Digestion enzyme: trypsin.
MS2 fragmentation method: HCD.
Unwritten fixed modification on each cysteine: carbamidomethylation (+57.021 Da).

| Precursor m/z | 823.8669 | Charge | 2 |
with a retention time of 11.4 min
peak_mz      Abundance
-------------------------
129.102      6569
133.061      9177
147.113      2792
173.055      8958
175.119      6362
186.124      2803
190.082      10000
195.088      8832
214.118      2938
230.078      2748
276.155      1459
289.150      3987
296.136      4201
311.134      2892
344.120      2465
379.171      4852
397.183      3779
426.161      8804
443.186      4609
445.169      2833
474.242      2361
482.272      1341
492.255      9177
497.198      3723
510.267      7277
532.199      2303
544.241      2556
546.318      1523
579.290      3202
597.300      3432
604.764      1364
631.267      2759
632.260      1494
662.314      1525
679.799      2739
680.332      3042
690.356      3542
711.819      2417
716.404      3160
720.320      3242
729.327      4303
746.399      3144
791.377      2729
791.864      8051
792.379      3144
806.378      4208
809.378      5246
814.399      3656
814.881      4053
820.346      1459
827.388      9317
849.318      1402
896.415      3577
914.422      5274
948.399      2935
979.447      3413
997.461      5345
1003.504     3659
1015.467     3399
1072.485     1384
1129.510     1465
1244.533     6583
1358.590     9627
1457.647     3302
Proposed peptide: [Gln->pyro-Glu]-QAQDAM[Oxidation]EQAEAAKEK
How sure: 0.90
Modifications: cyclisation to pyroglutamate on the N-terminus and oxidation on M6
Molecular formula: C66H107N19O28S
Explained intensity: 16%
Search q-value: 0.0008
Neutral mass: 1645.719 Da
Residues whose order the peaks leave open: Q1-Q3, E7-Q8, A9-E10, A11-K13
Assignments: y1-H2O 129.10 | y1 147.11 | y2 276.16 | b3 311.13 | b4 426.16 | b5 497.20 | y5 546.32 | y7 746.40 | prec-CH4SO^2+ 791.86 | y9 1003.50